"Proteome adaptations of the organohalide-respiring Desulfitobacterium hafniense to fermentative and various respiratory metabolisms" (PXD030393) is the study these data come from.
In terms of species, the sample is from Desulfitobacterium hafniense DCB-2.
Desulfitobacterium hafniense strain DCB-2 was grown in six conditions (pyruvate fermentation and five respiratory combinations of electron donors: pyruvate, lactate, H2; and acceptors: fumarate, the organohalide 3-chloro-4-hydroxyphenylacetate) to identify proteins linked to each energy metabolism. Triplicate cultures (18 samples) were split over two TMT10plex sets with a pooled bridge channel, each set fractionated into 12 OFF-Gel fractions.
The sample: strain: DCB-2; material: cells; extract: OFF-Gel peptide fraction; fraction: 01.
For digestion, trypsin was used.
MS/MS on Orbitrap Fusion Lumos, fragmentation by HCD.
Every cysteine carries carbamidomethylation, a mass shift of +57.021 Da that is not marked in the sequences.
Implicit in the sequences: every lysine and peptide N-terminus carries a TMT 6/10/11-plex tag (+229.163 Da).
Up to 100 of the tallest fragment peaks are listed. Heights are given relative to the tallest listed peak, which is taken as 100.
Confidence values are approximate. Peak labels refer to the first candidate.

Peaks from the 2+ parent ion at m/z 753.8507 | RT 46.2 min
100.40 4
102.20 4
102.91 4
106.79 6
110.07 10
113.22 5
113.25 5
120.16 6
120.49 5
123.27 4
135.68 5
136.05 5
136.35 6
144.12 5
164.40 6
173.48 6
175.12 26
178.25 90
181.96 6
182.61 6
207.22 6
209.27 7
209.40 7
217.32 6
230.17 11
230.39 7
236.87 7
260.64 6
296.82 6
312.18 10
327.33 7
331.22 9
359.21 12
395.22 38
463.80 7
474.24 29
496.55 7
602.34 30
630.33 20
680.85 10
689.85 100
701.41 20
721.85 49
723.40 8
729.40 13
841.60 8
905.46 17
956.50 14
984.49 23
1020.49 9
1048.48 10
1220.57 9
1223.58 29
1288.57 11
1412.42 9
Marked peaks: Imm-H 110.07, y1 175.12, whole tag 230.17, y2 312.18, a1 331.22, b1 359.21, y3-CH4SO 395.22, b2 474.24, a4 602.34, b4 630.33, a5 701.41, parent-CH4SO²⁺ 721.85, b5 729.40, b8-CH4SO 984.49, a8 1020.49, b8 1048.48
Leading candidate: EDGVVGM(ox)DM(ox)HR, probability 99%
Chemical formula: C57[13C]4H100N17[15N]O22S2; Calculated monoisotopic mass: 1505.6806 Da; Mass error: +4.2 ppm; Bond coverage: 7 of 10; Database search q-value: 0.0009; Protein: 4Fe-4S ferredoxin iron-sulfur binding domain protein (Dhaf_0259, B8G0Q8); Residues: 142-152; Taxon: Desulfitobacterium hafniense; Neutral mass: 1505.687 Da; Residues the ladder does not order: G3-V4, G6-D8